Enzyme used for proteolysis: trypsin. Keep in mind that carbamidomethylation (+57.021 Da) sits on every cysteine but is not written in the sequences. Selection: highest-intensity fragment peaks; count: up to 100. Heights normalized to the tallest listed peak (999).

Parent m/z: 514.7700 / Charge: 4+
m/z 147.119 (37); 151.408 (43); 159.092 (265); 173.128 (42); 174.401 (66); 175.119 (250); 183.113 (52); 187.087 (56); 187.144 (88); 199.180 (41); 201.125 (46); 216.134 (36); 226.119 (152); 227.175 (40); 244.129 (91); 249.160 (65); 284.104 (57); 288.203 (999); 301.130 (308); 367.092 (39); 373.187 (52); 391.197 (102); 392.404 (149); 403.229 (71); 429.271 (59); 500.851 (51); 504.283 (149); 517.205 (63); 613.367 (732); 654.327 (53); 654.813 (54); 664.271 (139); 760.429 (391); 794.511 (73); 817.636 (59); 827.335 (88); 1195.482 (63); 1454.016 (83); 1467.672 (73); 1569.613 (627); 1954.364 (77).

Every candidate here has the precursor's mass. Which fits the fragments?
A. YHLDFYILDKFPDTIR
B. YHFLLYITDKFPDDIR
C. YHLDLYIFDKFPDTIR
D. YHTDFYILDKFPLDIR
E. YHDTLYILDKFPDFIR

Which one? D, YHTDFYILDKFPLDIR.

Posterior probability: 0.99
Interpreted peaks: 175.119: y1 | 288.203: y2 | 403.229: y3 | 613.367: y5 | 760.429: y6 | 301.130: b2 | 517.205: b4 | 664.271: b5 | 827.335: b6 | 199.180: int(IL-CO) | 216.134: int(DK-CO) | 227.175: int(IL) | 244.129: int(DK) | 391.197: int(DKF) | 504.283: int(LDKF)